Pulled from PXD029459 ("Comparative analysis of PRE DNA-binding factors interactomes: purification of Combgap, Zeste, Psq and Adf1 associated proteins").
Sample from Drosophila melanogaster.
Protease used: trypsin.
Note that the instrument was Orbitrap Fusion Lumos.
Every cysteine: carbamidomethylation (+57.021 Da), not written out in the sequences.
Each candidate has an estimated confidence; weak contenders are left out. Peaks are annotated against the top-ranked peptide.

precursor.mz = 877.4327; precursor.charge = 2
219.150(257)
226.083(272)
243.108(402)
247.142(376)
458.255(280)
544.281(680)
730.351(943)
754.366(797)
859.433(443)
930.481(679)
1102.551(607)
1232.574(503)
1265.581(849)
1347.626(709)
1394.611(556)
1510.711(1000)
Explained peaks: 219.150 a2+; 247.142 b2+; 754.366 y12++; 859.433 y7+; 1102.551 y9+; 1265.581 y10+; 1394.611 y11+
Ranking:
1) VFLEYDQDLCAKPR, probability 90%
Modifications: only the fixed ones
Mass error: +0.2 ppm
Backbone bonds with an ion: 5 of 13
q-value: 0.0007
Protein's organism: Drosophila melanogaster
Residues the ladder does not order: V1-F2, D6-Q7, D8-R14